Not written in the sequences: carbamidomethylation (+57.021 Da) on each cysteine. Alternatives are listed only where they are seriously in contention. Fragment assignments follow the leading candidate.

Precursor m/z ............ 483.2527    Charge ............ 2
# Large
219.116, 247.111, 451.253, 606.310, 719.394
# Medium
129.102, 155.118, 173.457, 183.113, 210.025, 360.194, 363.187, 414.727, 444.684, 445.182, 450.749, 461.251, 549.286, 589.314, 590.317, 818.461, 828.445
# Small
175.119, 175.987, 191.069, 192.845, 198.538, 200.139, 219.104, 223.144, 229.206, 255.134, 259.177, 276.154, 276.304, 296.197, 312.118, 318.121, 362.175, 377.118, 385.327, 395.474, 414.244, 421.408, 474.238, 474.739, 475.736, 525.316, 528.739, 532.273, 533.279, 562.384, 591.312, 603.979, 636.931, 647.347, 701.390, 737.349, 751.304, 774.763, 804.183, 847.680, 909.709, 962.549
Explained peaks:
276.154  y2 +EK
363.187  y3 +S
549.286  y5 +SV
606.310  y6 +G
719.394  y7 +L
818.461  y8 +V
247.111  b2 +M[Oxidation]V
360.194  b3 +L
129.102  y1-H2O
701.390  y7-H2O
183.113  b2-CH4SO
296.197  b3-CH4SO
219.116  a2
451.253  parent-CH4SO(2+)
474.739  parent-NH3(2+)
Plausible peptides:
* M[Oxidation]VLGSVSEK [99%]
Intensity explained: 62%
Bond coverage: 6 of 8
Taxon: Dehalococcoides mccartyi
Precursor neutral mass: 964.491 Da
Residues whose order the peaks leave open: S5-V6, E8-K9

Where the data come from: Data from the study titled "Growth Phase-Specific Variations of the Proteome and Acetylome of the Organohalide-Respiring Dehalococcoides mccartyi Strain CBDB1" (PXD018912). The analysed material came from Dehalococcoides mccartyi CBDB1. Sample details: strain: CBDB1; material: cells; medium: carbonate-buffered synthetic medium with acetate, hydrogen and 1,2,3-trichlorobenzene. Proteins were cut into peptides with trypsin.